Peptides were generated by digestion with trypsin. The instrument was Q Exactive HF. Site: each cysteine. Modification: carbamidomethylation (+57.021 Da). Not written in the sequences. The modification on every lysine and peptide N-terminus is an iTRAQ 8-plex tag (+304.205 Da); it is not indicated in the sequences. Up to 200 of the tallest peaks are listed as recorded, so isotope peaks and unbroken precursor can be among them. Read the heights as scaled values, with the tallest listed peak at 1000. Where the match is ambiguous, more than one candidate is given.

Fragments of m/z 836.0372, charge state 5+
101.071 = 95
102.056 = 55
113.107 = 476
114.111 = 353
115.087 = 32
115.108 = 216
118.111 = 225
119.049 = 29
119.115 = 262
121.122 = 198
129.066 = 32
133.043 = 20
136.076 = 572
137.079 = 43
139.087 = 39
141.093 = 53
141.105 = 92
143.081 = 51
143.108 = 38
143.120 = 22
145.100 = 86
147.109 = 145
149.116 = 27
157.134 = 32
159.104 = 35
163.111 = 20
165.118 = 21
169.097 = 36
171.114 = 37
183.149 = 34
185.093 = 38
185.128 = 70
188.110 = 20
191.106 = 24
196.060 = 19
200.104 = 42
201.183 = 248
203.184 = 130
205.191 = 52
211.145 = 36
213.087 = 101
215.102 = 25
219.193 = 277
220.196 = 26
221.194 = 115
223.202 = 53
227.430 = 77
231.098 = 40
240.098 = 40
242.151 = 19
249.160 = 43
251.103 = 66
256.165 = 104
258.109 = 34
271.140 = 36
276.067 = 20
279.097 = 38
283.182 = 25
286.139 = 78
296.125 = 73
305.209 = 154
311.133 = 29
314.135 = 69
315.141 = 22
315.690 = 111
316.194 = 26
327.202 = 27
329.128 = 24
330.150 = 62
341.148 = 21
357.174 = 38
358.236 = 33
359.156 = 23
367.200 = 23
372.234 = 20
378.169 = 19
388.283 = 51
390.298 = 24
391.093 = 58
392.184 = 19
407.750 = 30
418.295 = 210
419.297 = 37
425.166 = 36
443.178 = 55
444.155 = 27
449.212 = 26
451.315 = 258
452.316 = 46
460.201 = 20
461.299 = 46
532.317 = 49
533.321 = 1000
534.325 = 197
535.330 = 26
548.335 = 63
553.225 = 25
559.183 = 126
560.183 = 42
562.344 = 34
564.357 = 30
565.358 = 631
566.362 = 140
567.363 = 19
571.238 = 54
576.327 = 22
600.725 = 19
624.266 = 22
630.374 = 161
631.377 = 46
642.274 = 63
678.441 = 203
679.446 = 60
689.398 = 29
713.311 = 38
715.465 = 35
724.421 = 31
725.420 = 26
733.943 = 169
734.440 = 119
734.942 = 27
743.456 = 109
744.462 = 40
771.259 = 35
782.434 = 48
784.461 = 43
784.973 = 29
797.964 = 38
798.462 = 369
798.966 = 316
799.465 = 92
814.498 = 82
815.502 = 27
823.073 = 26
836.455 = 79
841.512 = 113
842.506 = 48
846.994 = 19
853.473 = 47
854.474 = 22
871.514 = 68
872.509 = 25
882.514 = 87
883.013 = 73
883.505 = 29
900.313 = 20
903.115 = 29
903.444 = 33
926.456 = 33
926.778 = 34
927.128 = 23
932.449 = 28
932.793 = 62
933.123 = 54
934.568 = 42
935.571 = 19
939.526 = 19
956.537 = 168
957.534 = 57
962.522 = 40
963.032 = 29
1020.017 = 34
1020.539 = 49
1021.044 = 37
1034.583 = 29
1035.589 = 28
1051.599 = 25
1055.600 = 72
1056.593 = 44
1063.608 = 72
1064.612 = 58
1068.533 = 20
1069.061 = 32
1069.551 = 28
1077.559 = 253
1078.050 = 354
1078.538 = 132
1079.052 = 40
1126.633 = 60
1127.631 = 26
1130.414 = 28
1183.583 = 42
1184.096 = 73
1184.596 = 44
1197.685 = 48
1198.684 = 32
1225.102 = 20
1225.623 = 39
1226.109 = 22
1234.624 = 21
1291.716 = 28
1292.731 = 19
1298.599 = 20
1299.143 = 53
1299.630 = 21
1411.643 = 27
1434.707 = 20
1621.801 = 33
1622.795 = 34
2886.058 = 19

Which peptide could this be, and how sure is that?
LDPIAGYKEPACDDPDTEQAALAAVDYINK (prob. 99%)

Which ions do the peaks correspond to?
101.071 -> Imm-Q, 102.056 -> Imm-E, 113.107 -> tag reporter, 114.111 -> tag reporter, 115.087 -> internal-AA-CO, 115.108 -> tag reporter, 118.111 -> tag reporter, 119.115 -> tag reporter, 121.122 -> tag reporter, 129.066 -> internal-AG, 133.043 -> Imm-C(cam), 136.076 -> Imm-Y, 137.079 -> Imm-Y M+1, 143.081 -> internal-AA, 157.134 -> internal-IA-CO, 169.097 -> internal-PA, 171.114 -> internal-AV, 183.149 -> internal-PI-CO, 185.093 -> internal-DP-CO, 185.128 -> internal-IA, 200.104 -> internal-QA, 211.145 -> internal-PI, 213.087 -> internal-DP, 215.102 -> internal-VD, 231.098 -> internal-TE, 240.098 -> internal-EQ-H2O, 242.151 -> internal-IAG, 251.103 -> internal-DY-CO, 256.165 -> internal-AAL, 258.109 -> internal-EQ, 271.140 -> internal-QAA, 279.097 -> internal-DY, 283.182 -> y2++, 286.139 -> internal-AVD, 296.125 -> internal-PDT-H2O, 305.209 -> intact tag, 314.135 -> internal-PDT, 315.141 -> internal-PDT M+1, 327.202 -> internal-AALA, 329.128 -> internal-PAC, 357.174 -> internal-AAVD, 359.156 -> internal-TEQ, 390.298 -> a1, 391.093 -> internal-CDD, 418.295 -> b1, 419.297 -> b1 M+1, 443.178 -> internal-PDTE, 444.155 -> internal-PACD, 451.315 -> y1, 452.316 -> y1 M+1, 533.321 -> b2, 534.325 -> b2 M+1, 535.330 -> b2 M+2, 548.335 -> y2-NH3, 559.183 -> internal-PACDD, 560.183 -> internal-PACDD M+1, 562.344 -> internal-KE, 565.358 -> y2, 566.362 -> y2 M+1, 567.363 -> y2 M+2, 571.238 -> internal-PDTEQ, 630.374 -> b3, 631.377 -> b3 M+1, 642.274 -> internal-PDTEQA, 678.441 -> y3, 679.446 -> y3 M+1, 715.465 -> a4, 733.943 -> b8++, 734.440 -> b8++ M+1, 734.942 -> b8++ M+2, 743.456 -> b4, 744.462 -> b4 M+1, 782.434 -> y12-NH3++, 798.462 -> b9++, 798.966 -> b9++ M+1, 799.465 -> b9++ M+2, 814.498 -> b5, 815.502 -> b5 M+1, 841.512 -> y4, 846.994 -> b10++, 871.514 -> b6, 882.514 -> b11++, 883.013 -> b11++ M+1, 934.568 -> internal-PIAGYK, 935.571 -> internal-PIAGYK M+1, 956.537 -> y5, 957.534 -> y5 M+1, 962.522 -> b12++, 963.032 -> b12++ M+1, 1034.583 -> b7, 1035.589 -> b7 M+1, 1055.600 -> y6, 1068.533 -> b14-H2O++, 1077.559 -> b14++, 1126.633 -> y7, 1127.631 -> y7 M+1, 1183.583 -> b16++, 1197.685 -> y8, 1198.684 -> y8 M+1, 1225.102 -> b17-H2O++